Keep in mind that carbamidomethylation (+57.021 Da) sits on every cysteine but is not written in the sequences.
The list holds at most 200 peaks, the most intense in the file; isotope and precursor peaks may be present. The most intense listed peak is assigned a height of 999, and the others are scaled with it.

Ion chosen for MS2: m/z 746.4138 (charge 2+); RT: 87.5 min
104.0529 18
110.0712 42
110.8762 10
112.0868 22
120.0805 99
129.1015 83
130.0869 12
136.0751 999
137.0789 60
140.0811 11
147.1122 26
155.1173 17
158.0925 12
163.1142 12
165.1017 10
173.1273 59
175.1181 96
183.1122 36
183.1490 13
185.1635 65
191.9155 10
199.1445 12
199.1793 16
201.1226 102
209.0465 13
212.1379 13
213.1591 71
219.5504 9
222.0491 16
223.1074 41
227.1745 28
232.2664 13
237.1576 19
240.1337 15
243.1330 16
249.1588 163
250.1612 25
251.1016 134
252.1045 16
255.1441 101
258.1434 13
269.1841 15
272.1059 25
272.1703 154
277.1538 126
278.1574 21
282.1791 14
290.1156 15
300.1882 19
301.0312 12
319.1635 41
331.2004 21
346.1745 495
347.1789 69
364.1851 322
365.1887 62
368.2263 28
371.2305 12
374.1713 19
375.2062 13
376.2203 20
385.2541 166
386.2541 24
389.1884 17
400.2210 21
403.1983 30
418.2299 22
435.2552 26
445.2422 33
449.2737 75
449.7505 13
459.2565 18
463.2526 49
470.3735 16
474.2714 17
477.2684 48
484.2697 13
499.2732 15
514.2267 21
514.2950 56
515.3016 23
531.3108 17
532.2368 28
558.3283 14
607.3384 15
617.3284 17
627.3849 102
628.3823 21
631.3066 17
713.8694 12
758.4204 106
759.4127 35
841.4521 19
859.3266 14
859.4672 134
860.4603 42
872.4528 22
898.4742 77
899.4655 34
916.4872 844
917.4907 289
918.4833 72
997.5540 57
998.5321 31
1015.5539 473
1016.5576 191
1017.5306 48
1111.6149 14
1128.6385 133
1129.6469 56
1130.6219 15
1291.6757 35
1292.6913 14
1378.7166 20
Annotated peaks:
175.1181 y1 +R
272.1703 y2 +P
385.2541 y3 +L
514.2950 y4 +E
627.3849 y5 +I
758.4204 y6 +M
859.4672 y7 +T
916.4872 y8 +G
1015.5539 y9 +V
1128.6385 y10 +L
201.1226 b2 +LS
364.1851 b3 +Y
477.2684 b4 +L
158.0925 y1-17
255.1441 y2-17
368.2263 y3-17
841.4521 y7-18
898.4742 y8-18
899.4655 y8-17
997.5540 y9-18
998.5321 y9-17
499.2732 y9-18^2+
1111.6149 y10-17
183.1122 b2-18
346.1745 b3-18
459.2565 b4-18
558.3283 b5-18
173.1273 a2
449.2737 a4
185.1635 int. LV-28
213.1591 int. LV
223.1074 int. SY-28
240.1337 int. VGT-18
243.1330 int. IE
249.1588 int. YL-28
251.1016 int. SY
258.1434 int. VGT
272.1059 int. GTM-18
277.1538 int. YL
290.1156 int. GTM
374.1713 int. MIE
376.2203 int. YLV
403.1983 int. GTMI
463.2526 int. SYLV
104.0529 M immonium
112.0868 R-17 immonium
136.0751 Y immonium
137.0789 Y immonium M+1
250.1612 int. YL-28 M+1
252.1045 int. SY M+1
278.1574 int. YL M+1
347.1789 b3-18 M+1
365.1887 b3 M+1
386.2541 y3 M+1
515.3016 y4 M+1
628.3823 y5 M+1
917.4907 y8 M+1
1016.5576 y9 M+1
1129.6469 y10 M+1
Peptide candidates: {"LSYLVGTMIELPR": 0.99}
PTMs: none
Formula: C68H114N16O19S
Precursor error: -2.4 ppm
Share of listed intensity explained: 84%
Bond coverage: 11 of 12
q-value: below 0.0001
Source protein: Pyruvate, phosphate dikinase (ppdK, A0A0K2GF53)
Protein's organism: Nitrospira moscoviensis

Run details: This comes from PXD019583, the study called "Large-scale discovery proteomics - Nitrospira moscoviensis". Organism: Nitrospira moscoviensis. The sample: run type: fraction series; strain: M-1; genome: NZ_CP011801.1; material: cells; medium: NOB mineral salts medium with nitrite; setting: membrane bioreactor, steady state; extract: soluble protein fraction, high pH reversed-phase fractionated; fraction: high pH fraction 8. Enzyme: trypsin. Spectra from Q Exactive.